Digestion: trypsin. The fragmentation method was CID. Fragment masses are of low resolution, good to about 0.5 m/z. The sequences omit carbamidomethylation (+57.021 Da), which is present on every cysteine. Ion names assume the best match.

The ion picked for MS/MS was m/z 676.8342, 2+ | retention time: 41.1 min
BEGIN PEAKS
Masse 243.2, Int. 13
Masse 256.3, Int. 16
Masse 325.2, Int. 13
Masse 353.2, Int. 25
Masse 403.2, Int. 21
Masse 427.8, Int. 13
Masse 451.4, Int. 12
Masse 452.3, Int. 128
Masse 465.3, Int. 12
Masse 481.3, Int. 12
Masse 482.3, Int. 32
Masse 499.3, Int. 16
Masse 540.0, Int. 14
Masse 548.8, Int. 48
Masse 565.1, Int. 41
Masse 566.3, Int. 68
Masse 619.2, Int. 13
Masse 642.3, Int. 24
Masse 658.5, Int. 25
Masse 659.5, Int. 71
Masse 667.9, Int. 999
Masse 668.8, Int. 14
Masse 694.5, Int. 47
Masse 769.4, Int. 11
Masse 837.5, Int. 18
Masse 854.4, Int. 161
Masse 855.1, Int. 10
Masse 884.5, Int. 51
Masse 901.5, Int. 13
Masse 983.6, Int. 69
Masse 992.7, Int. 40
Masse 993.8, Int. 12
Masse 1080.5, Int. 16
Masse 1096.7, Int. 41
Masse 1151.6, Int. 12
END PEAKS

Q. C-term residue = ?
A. The residue is arginine (R).

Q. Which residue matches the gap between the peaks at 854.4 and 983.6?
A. For a gap of 129.2, the match is glutamate (E), with residue mass 129.0.

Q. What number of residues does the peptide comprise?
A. The peptide has 11 residues.

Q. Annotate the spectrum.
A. 256.3 (y2) | 452.3 (y4) | 566.3 (y5) | 694.5 (y6) | 854.4 (y7) | 983.6 (y8) | 1096.7 (y9) | 548.8 (y9^2) | 659.5 (b5) | 901.5 (b7) | 353.2 (b3-NH3) | 482.3 (b4-NH3) | 642.3 (b5-NH3) | 884.5 (b7-NH3) | 667.9 (precursor-H2O^2)

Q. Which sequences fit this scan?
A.
1. QQLECQNPVAR[Label:13C(6)15N(4)] (99%)

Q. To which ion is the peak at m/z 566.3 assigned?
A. The annotation at m/z 566.3 is y5, which stands for the last 5 residues (NPVAR), charge 1+.

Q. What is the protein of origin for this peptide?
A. Pyrroline-5-carboxylate reductase (proC, Q99TZ0), residues 106 to 116.

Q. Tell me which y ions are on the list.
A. y2, y4, y5, y6, y7, y8 and y9.